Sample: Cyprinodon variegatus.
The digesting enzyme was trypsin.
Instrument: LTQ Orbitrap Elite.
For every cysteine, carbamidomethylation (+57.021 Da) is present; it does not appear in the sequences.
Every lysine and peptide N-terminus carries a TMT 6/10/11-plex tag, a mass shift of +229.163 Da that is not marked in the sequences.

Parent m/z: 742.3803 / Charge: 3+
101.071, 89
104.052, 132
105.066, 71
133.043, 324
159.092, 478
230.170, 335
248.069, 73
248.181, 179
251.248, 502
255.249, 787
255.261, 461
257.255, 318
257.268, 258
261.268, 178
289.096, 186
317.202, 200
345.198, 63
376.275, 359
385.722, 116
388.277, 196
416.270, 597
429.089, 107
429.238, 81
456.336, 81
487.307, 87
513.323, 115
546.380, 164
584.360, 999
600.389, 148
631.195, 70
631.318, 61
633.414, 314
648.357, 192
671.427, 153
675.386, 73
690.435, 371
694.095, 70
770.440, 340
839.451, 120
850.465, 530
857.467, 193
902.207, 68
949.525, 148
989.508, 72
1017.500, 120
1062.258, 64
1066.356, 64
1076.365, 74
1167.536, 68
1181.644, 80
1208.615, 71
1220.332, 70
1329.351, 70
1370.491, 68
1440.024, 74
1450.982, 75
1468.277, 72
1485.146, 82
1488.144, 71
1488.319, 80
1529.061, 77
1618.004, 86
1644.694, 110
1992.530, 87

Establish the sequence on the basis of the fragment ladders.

Converting the precursor at m/z 742.3803 (3+) to neutral mass gives 2224.119 Da.

y-ion ladder, read starting at the C-terminus, from H2O plus a proton (19.018):
y1 376.275: +357.257 = K(+229.16)
y3 546.380: +170.105 = a mass that would fit A + V, or G + L/I
y4 633.414: +87.034 = S
y5 690.435: +57.021 = G
y6 850.465: +160.030 = C(+57.02)
y7 949.525: +99.060 = V
Last y ion to MH+: 1275.60 = a gap of unknown composition

The b ions, taken from the N-terminus, build up from a proton (1.007):
b1 317.202: +316.195 = S with the terminal +229.16
b2 416.270: +99.068 = V
b3 513.323: +97.053 = P
b4 584.360: +71.037 = A
b5 770.440: +186.080 = W
b6 857.467: +87.027 = S
b7 1017.500: +160.033 = C(+57.02)

b 1017.500 plus y 949.525 differs from the neutral mass plus two protons by 259.11 = a mass that would fit C(+57.02) + V, or M + Q

The steps fix SVPAWSC(259.11 Da)VCGS(170.105 Da)K, where a mass stands for residues that they leave open.

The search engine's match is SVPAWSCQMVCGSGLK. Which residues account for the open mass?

QM weighs 259.099, for the gap of 259.11.
GL weighs 170.106, for the gap of 170.105.
Its calculated mass is 2224.121 Da, and the precursor gives 2224.119.

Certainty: 0.99
Fragment assignments: y1 376.275; y3 546.380; y4 633.414; y5 690.435; y6 850.465; y7 949.525; b1 317.202; b2 416.270; b3 513.323; b4 584.360; b5 770.440; b6 857.467; b7 1017.500; a2 388.277; a7 989.508; SC internal 248.069; CQ internal 289.096; Q immonium 101.071; M immonium 104.052; C(cam) immonium 133.043; W immonium 159.092; intact tag 230.170